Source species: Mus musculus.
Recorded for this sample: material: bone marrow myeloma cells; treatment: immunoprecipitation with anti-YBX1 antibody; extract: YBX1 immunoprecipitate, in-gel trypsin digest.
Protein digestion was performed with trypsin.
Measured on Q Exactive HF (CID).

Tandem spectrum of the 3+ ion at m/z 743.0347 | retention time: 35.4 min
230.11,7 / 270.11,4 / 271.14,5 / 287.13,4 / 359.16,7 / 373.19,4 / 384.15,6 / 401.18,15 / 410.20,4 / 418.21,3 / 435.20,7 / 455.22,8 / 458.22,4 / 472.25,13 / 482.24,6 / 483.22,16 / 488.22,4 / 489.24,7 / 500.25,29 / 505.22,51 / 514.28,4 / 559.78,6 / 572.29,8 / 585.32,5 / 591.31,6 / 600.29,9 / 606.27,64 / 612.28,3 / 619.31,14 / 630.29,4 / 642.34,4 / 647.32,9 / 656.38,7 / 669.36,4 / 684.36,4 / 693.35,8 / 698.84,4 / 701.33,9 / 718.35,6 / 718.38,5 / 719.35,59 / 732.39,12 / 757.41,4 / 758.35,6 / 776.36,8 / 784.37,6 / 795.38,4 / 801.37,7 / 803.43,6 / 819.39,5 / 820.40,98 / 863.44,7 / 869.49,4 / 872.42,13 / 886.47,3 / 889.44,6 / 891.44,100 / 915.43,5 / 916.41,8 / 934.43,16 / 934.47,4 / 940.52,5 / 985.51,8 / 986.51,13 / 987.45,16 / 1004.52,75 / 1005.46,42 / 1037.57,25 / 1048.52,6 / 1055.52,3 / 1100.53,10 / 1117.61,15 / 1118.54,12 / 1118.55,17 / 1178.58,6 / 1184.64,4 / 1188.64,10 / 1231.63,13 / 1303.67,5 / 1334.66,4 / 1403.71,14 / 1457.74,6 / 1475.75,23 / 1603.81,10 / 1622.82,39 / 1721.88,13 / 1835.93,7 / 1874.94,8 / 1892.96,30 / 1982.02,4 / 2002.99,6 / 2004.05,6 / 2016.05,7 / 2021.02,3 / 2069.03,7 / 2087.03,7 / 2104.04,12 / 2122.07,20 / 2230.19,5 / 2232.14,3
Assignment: TQGNVFATDAILATLM[Carbamidomethyl]SC[Carbamidomethyl]TR
Posterior probability: 70%
Labelled peaks:
| m/z | ion |
|---|---|
| 230.11 | b2 |
| 270.11 | b3-17 |
| 271.14 | int GNV |
| 287.13 | b3 |
| 359.16 | int ATDA |
| 373.19 | a4 |
| 384.15 | b4-17 |
| 401.18 | b4 |
| 418.21 | int GNVF |
| 482.24 | b5-18 |
| 483.22 | b5-17 |
| 500.25 | b5 |
| 505.22 | y4-18 |
| 630.29 | b6-17 |
| 647.32 | b6 |
| 701.33 | b7-17 |
| 718.35 | b7 |
| 819.39 | b8 |
| 916.41 | b9-18 |
| 934.43 | b9 |
| 987.45 | b10-18 |
| 1005.46 | b10 |
| 1100.53 | b11-18 |
| 1118.55 | b11 |
| 1231.63 | b12 |
| 1403.71 | b14 |